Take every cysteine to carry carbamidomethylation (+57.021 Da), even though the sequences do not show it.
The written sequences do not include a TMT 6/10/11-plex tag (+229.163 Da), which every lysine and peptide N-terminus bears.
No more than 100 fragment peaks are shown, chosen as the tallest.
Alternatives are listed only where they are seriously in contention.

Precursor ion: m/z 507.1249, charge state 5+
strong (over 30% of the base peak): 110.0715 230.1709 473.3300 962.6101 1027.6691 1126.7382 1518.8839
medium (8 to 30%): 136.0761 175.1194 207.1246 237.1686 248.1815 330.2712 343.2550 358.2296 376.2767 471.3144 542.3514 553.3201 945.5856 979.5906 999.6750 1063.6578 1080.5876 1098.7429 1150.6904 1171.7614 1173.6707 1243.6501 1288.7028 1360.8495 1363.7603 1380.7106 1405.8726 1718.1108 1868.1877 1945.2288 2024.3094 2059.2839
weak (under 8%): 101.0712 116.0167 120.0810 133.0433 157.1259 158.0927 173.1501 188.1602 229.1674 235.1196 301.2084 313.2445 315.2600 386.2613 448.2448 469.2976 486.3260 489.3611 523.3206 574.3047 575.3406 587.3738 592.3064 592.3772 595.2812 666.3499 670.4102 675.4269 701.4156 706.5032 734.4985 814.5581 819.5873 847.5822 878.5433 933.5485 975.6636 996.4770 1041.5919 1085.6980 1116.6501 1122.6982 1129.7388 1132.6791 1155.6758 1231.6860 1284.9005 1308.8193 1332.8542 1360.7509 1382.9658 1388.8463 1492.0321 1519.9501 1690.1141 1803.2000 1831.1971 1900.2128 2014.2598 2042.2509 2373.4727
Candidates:
- QLAQKVPHKLNNPK, probability 99%
PTMs: only the fixed ones; Elemental formula: C104[13C]16H203N27[15N]4O27; Theoretical neutral mass: 2530.5883 Da; Share of listed intensity explained: 52%; Bond coverage: 13 of 13; From protein: U5 small nuclear ribonucleoprotein 200 kDa helicase (SNRNP200, O75643); Residues: 1870-1883; Taxon: Homo sapiens; Order taken from the database: none
Labelled peaks: immonium Q (101.0712); immonium H (110.0715); cleaved tag (230.1709); y2^2 (237.1686); b1 (358.2296); y1 (376.2767); y8^3 (469.2976); b2 (471.3144); y2 (473.3300); b3 (542.3514); y3 (587.3738); int(PHK) (592.3772); b4 (670.4102); y4 (701.4156); int(PHKLNN) (933.5485); a5 (999.6750); b5 (1027.6691); a6 (1098.7429); b6 (1126.7382); y6 (1171.7614); y7 (1308.8193); a8 (1332.8542); b8 (1360.8495); y8-NH3 (1388.8463); y8 (1405.8726); a9 (1690.1141); b9 (1718.1108); a10 (1803.2000); b10 (1831.1971); b11 (1945.2288); b12-NH3 (2042.2509); b12 (2059.2839)

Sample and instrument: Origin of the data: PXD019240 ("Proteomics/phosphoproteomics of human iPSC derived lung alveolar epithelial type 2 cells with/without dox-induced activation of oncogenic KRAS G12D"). Sample species: Homo sapiens. Sample conditions: strain: iPSC line with NKX2-1 GFP and SFTPC tdTomato reporters; material: iPSC-derived alveolar epithelial type 2 cells; genotype: doxycycline-inducible KRAS G12D in AAVS1; extract: whole proteome; tmt mix: doxycycline vs vehicle. Digestion of the proteins employed trypsin. The experiment used Q Exactive HF-X as its mass spectrometer. The software merged each recognised isotope cluster into one peak at charge 1.